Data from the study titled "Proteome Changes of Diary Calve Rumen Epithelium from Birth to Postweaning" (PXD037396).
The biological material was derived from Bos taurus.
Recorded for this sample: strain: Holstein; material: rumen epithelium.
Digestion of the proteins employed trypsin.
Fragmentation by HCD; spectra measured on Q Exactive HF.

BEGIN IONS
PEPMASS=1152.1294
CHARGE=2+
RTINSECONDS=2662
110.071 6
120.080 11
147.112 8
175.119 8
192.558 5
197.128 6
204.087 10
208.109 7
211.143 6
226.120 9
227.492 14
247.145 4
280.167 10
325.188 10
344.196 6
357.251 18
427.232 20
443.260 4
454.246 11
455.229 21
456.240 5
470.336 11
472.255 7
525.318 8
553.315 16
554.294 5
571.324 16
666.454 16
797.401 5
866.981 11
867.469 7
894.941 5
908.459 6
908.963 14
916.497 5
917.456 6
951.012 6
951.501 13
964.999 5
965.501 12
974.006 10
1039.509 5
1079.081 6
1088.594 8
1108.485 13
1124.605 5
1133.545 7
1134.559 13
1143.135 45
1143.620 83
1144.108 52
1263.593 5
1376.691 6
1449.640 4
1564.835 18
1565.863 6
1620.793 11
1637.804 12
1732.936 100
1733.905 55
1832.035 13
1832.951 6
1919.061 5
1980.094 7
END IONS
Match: QPVFVPAPGQVQETHPVLPLK, carrying a sodium ion in place of a proton (+21.982 Da) at an undetermined site
Conf.: 0.40
Matched peaks: immonium H = 110.071, immonium F = 120.080, y1 = 147.112, internal-PV = 197.128, b2-H2O = 208.109, internal-LP = 211.143, b2 = 226.120, internal-VF = 247.145, b3 = 325.188, internal-PVF = 344.196, y3 = 357.251, b4-H2O = 454.246, b4-NH3 = 455.229, y4 = 470.336, b4 = 472.255, b5-H2O = 553.315, b5-NH3 = 554.294, b5 = 571.324, y6 = 666.454, y16²⁺ = 866.981, b17-H2O²⁺ = 908.459, b17-NH3²⁺ = 908.963, y17²⁺ = 916.497, b17²⁺ = 917.456, b18-H2O²⁺ = 964.999, b18-NH3²⁺ = 965.501, b18²⁺ = 974.006, b20²⁺ = 1079.081, precursor-H2O²⁺ = 1143.135, precursor-NH3²⁺ = 1143.620, y14 = 1564.835, b15-NH3 = 1620.793, b15 = 1637.804, y16 = 1732.936, y17 = 1832.035